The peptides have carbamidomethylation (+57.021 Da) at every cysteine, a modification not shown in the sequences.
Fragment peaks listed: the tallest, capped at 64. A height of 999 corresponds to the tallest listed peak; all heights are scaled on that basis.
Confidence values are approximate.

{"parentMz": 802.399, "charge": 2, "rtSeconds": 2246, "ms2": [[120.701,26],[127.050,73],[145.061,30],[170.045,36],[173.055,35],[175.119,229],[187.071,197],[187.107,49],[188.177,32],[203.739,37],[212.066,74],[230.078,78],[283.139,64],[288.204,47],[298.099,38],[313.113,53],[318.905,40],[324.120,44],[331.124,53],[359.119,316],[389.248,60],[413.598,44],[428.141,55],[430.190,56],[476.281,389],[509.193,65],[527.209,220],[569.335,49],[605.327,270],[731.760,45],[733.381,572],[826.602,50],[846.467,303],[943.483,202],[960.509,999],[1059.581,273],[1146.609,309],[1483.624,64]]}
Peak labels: 175.119 is y1 | 288.204 is y2 | 389.248 is y3 | 476.281 is y4 | 605.327 is y5 | 733.381 is y6 | 846.467 is y7 | 960.509 is y8 | 1059.581 is y9 | 1146.609 is y10 | 943.483 is y8-NH3 | 527.209 is b6-H2O | 187.107 is a2 | 145.061 is int N[+0.9840]G-CO | 173.055 is int N[+0.9840]G | 187.071 is int GE | 230.078 is int N[+0.9840]GG | 331.124 is int GGES | 359.119 is int N[+0.9840]GGE | 430.190 is int ESVN
Assignment: VN[+0.9840]GGESVNLQESTLR [0.99]
Modified residues: deamidation on N2; Bond coverage: 10 of 14; From protein: DNA repair protein XRCC2 (XRCC2, O43543); Protein's organism: Homo sapiens; Neutral mass: 1602.783 Da

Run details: The sample material stems from Homo sapiens. The protein sample was treated with trypsin for digestion. Fragmented using HCD.